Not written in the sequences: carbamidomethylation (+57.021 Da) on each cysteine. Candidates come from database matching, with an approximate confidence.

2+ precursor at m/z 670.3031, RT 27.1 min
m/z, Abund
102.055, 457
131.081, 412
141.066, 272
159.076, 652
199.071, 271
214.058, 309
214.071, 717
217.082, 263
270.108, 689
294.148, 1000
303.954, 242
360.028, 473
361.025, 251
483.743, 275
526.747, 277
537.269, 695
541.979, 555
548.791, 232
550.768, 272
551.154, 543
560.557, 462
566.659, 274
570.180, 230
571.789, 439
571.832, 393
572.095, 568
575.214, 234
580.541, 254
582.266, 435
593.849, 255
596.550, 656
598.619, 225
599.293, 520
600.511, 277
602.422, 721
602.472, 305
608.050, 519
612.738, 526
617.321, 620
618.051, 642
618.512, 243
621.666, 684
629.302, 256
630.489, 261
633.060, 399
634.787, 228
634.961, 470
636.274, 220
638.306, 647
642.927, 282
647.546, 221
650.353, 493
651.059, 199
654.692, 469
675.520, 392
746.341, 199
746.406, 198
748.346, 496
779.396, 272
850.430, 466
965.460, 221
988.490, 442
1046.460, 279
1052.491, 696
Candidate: ASESDAEIKDM[+15.9949]K
Confidence: 0.99
Calculated mass: 1338.5973 Da
Precursor mass error: -4.2 ppm
Share of listed intensity explained: 33%
Protein's organism: Mus musculus
Order not fixed by the main ion series: K9-D10, M11-K12
Assignments:
294.148  y2+
537.269  y4+
650.353  y5+
779.396  y6+
850.430  y7+
965.460  y8+
1052.491  y9+
526.747  y9++
634.787  y11++
159.076  b2+
1046.460  b10+
988.490  y9-CH4SO+
582.266  y10-H2O++
141.066  b2-H2O+
270.108  b3-H2O+
131.081  a2+
638.306  precursor-CH4SO++
102.055  imm. E

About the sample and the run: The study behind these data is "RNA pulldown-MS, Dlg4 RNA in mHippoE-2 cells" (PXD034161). Origin (species): Mus musculus. Experimental condition: strain: mHippoE-2; material: hippocampal cell line lysate; extract: RNA pulldown, streptavidin-agarose, biotin elution. The proteins underwent trypsin digestion. Note that the instrument was Q Exactive HF.